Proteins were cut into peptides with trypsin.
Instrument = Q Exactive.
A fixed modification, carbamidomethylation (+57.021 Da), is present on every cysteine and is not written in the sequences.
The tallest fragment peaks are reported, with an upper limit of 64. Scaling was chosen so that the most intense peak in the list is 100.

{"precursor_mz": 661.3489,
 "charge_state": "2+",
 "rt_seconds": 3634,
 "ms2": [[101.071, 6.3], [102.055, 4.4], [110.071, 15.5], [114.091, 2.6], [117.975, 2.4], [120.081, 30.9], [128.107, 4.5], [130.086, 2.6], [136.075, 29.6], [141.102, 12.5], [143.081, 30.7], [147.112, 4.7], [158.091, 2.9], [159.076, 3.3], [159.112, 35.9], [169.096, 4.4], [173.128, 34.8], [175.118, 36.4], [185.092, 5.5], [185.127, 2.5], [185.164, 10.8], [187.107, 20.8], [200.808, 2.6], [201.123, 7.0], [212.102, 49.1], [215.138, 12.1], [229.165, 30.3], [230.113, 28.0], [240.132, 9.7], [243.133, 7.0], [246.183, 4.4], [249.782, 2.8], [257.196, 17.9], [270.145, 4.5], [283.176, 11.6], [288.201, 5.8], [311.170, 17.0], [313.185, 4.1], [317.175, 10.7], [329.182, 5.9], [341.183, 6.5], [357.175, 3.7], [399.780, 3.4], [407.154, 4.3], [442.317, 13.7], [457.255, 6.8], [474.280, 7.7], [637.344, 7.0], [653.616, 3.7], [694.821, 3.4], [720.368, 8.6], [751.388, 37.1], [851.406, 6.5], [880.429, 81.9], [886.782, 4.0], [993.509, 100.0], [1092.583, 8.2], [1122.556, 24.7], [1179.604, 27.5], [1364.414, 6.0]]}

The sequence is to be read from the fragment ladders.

The precursor appears at m/z 661.3489 with charge 2+; its neutral mass is 1320.683 Da.

y series, read from the C-terminus, starting from water plus a proton (19.018):
y1 175.118: +156.100 = R
y2 288.201: +113.083 = L/I
y3 474.280: +186.079 = W
y4 637.344: +163.064 = Y
y5 751.388: +114.044 = N
y6 880.429: +129.041 = E
y7 993.509: +113.080 = L/I
y8 1092.583: +99.074 = V
y9 1179.604: +87.021 = S
Final y -> MH+: 142.09 = a gap consistent with A + A

b ladder from the N-terminus, baseline proton = 1.007:
b2 143.081: +142.074 = a gap consistent with A + A
b3 230.113: +87.032 = S
b4 329.182: +99.069 = V

What the steps support is {142.074}SVLENYWLR; they leave the rest open. L stands for leucine or isoleucine, which have the same mass.

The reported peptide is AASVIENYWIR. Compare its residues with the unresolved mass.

142.074 = AA (calculated 142.074)
The whole peptide comes to 1320.683 Da, against 1320.683 measured.

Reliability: secure, 99%
Assignments: 993.509 y7+ | 880.429 y6+ | 212.102 b3-H2O+ | 751.388 y5+ | 175.118 y1+ | 159.112 internal-SV-CO | 143.081 b2+ | 136.075 imm(Y) | 230.113 b3+ | 1179.604 y9+ | 187.107 internal-SV | 311.170 b4-H2O+ | 215.138 internal-IE-CO | 1092.583 y8+ | 474.280 y3+ | 243.133 internal-IE | 637.344 y4+ | 457.255 y3-NH3+ | 329.182 b4+ | 288.201 y2+ | 169.096 internal-SV-H2O | 102.055 imm(E) | 407.154 internal-ENY | 357.175 internal-IEN | 159.076 internal-AS | 158.091 y1-NH3+